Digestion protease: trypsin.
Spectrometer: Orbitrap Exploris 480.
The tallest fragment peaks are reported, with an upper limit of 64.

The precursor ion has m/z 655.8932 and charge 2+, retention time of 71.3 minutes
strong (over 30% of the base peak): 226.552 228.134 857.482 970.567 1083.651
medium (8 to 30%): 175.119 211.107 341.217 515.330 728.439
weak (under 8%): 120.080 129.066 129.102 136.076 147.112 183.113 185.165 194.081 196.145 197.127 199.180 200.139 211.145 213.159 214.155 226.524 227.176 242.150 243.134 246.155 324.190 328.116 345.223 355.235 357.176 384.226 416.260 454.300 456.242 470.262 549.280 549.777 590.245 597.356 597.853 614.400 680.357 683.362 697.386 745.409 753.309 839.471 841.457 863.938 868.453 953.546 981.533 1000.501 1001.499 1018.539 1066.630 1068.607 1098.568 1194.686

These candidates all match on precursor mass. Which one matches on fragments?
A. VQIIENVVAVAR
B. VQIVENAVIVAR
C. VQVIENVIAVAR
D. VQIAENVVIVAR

It's A: VQIIENVVAVAR. b and y ion matches: 14 for A, 8 for B, 7 for C and 7 for D.

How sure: 99%
Fragment assignments:
- 228.13: b2
- 1083.65: y10
- 970.57: y9
- 857.48: y8
- 728.44: y7
- 341.22: b3
- 211.11: b2-NH3
- 515.33: y5
- 175.12: y1
- 416.26: y4
- 614.40: y6
- 199.18: int. II-CO
- 214.16: int. QI-CO
- 246.16: y2
- 200.14: a2
- 242.15: int. QI
- 1194.69: y11-NH3
- 227.18: int. II
- 839.47: y8-H2O
- 597.85: y11-H2O(2+)+i
- 243.13: int. IE
- 597.36: y11-H2O(2+)
- 345.22: y3
- 1066.63: y10-NH3
- 953.55: y9-NH3
- 357.18: int. IEN
- 384.23: int. NVVA
- 355.24: int. QII
- 470.26: int. IIEN
- 456.24: int. IENV
- 324.19: b3-NH3
- 454.30: b4
- 697.39: b6
- 680.36: b6-NH3